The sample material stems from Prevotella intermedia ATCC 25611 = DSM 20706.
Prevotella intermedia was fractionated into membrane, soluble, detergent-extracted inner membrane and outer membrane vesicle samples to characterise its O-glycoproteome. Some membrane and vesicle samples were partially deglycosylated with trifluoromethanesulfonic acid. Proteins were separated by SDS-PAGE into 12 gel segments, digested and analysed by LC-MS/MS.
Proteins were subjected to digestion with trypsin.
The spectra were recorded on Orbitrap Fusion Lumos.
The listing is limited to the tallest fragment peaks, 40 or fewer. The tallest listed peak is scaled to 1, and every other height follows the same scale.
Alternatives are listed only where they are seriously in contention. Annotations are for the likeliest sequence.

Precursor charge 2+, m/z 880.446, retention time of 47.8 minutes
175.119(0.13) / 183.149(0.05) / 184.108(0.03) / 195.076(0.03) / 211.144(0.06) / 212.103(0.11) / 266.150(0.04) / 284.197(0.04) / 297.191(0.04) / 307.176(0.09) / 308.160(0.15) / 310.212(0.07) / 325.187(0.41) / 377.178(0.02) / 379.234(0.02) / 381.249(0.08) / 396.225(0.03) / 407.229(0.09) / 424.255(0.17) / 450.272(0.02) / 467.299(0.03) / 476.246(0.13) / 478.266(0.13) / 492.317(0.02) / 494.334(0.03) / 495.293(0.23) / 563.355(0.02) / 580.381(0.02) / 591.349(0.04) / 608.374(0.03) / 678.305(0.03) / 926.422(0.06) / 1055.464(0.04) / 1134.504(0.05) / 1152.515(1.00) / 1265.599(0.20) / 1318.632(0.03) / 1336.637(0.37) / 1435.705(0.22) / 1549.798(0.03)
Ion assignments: y1 175.119; y3 377.178; y4 476.246; y6 678.305; y8 926.422; y9 1055.464; y10 1152.515; y11 1265.599; y12 1336.637; y13 1435.705; b2 212.103; b3 325.187; b4 424.255; b5 495.293; b6 608.374; y10-18 1134.504; y12-18 1318.632; b2-17 195.076; b3-18 307.176; b3-17 308.160; b4-17 407.229; b5-17 478.266; b6-17 591.349; a2 184.108; a3 297.191; a5 467.299; a6 580.381; int PI-28 183.149; int PI 211.144; int IVA 284.197; int PIV 310.212; int PIVA 381.249; int PIVAL 494.334
First choice: NPIVALPETFSDVSDR (very strong)
Mods: none; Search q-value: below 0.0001; Residues the ladder does not order: N1-P2, T9-F10, S11-D12, S14-D15